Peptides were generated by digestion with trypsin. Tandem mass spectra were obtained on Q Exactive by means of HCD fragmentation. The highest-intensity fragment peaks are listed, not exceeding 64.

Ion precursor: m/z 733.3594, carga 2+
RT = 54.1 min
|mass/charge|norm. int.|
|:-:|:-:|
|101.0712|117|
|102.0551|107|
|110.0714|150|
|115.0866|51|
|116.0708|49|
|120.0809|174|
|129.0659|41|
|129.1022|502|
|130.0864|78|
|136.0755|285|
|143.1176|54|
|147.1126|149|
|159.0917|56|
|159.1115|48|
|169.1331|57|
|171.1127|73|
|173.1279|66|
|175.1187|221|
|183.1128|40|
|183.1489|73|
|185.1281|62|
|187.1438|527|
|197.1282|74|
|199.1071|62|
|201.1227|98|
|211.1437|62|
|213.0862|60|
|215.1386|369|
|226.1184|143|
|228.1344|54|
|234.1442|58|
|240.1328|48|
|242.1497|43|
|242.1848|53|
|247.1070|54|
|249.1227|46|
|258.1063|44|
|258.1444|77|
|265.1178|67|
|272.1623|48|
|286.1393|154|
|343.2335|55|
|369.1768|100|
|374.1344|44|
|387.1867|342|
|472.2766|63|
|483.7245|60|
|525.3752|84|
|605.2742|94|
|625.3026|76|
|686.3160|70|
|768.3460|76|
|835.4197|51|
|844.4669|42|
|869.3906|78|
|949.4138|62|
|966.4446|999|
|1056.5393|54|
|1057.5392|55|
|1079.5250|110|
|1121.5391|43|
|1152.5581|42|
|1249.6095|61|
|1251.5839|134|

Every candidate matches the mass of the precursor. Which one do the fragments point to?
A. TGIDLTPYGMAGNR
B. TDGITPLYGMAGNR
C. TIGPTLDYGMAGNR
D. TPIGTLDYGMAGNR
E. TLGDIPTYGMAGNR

Pick E, TLGDIPTYGMAGNR.

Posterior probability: 99%
Fragment annotation:
* 101.0712 = AG-CO internal
* 129.0659 = AG internal
* 136.0755 = imm. Y
* 143.1176 = LG-CO internal
* 171.1127 = LG internal
* 175.1187 = y(1)
* 183.1489 = IP-CO internal
* 187.1438 = a(2)
* 197.1282 = b(2)-H2O
* 199.1071 = PT internal
* 211.1437 = IP internal
* 215.1386 = b(2)
* 247.1070 = TY-H2O internal
* 265.1178 = TY internal
* 272.1623 = b(3)
* 286.1393 = LGD internal
* 369.1768 = b(4)-H2O
* 387.1867 = b(4)
* 483.7245 = y(9)^2
* 605.2742 = y(6)
* 768.3460 = y(7)
* 869.3906 = y(8)
* 949.4138 = y(9)-NH3
* 966.4446 = y(9)
* 1079.5250 = y(10)
* 1251.5839 = y(12)